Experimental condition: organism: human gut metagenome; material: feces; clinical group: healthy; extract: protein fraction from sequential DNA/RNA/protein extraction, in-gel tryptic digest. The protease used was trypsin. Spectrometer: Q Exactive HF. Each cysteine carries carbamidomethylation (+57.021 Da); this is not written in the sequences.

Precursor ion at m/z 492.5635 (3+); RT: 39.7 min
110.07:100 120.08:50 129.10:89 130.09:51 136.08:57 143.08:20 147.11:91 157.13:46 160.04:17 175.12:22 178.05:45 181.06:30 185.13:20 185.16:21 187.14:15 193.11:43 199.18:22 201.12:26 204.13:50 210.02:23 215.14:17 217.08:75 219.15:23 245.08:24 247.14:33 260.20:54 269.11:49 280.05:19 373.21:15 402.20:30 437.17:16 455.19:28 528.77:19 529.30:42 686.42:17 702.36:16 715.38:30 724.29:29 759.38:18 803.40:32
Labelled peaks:
- 147.11: y1 +K
- 204.13: y2 +G
- 702.36: y6
- 803.40: y7 +T
- 402.20: y7++
- 245.08: b2 +DE
- 129.10: y1-H2O
- 130.09: y1-NH3
- 217.08: a2
- 110.07: H immonium
- 120.08: F immonium
Ranked matches:
1) DENNSITHDFVGK 90%
Formula: C62H94N18O24 | Monoisotopic mass: 1474.6688 Da | Intensity explained: 43% | Backbone bonds with an ion: 5 of 12 | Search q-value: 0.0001 | Precursor neutral mass: 1474.669 Da | Residues whose order the peaks leave open: D1-E2, N3-I6, H8-V11
Looks chimeric with: HMWPGDIK (2+), giving y2 260.20, b2 269.11, b3 455.19, y5 529.30, y6 715.38, b6 724.29